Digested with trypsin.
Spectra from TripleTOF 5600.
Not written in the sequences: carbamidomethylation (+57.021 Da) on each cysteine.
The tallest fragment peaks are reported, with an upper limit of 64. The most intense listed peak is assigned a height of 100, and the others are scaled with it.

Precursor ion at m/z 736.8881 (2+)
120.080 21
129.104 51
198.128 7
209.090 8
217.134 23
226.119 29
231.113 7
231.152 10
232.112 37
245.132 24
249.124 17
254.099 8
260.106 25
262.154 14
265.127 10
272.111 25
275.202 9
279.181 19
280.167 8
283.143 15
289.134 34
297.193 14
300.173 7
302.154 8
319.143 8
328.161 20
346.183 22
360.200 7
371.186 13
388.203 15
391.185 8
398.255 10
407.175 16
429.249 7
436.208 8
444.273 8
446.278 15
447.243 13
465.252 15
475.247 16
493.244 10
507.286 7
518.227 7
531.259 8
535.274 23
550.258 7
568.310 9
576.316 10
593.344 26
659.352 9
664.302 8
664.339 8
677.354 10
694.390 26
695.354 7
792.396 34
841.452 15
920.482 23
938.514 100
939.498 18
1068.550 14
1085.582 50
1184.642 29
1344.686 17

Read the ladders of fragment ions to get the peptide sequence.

In neutral form, the 2+ precursor at m/z 736.8881 has a mass of 1471.762 Da.

y series (read from the C-terminus; start 19.018, water plus a proton):
y ion 446.278: +427.260 = residues not identified by this step
y ion 593.344: +147.066 = F
y ion 694.390: +101.046 = T
y ion 841.452: +147.062 = F
y ion 938.514: +97.062 = P
y ion 1085.582: +147.068 = F
y ion 1184.642: +99.060 = V
y ion 1344.686: +160.044 = C(+57.02)
The whole peptide (MH+) lies 128.08 above the last y ion, matching K

b ladder (N-terminus first), start = proton (1.007):
b2 289.134: +288.127 = possibly C(+57.02) + K (order not shown)
b3 388.203: +99.069 = V
b4 535.274: +147.071 = F

The steps fix KCVFPFTF[427.260], where a mass stands for residues that they leave open.

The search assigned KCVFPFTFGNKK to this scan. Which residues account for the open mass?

GNKK accounts for the 427.260 gap (calc. 427.254).
Total: 1471.765 Da calculated, 1471.762 Da from the precursor.

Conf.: secure
Matched peaks: 120.080 imm F, 129.104 y1-H2O, 217.134 int FP-CO, 231.113 int FT-H2O, 232.112 int CV-CO, 245.132 int FP, 249.124 int FT, 260.106 int CV, 272.111 b2-NH3, 289.134 b2, 319.143 int FGN, 388.203 b3, 407.175 int CVF, 429.249 y4-NH3, 446.278 y4, 493.244 int FPFT, 535.274 b4, 576.316 y5-NH3, 593.344 y5, 664.339 y11-NH3++, 694.390 y6, 841.452 y7, 938.514 y8, 1068.550 y9-NH3, 1085.582 y9, 1184.642 y10, 1344.686 y11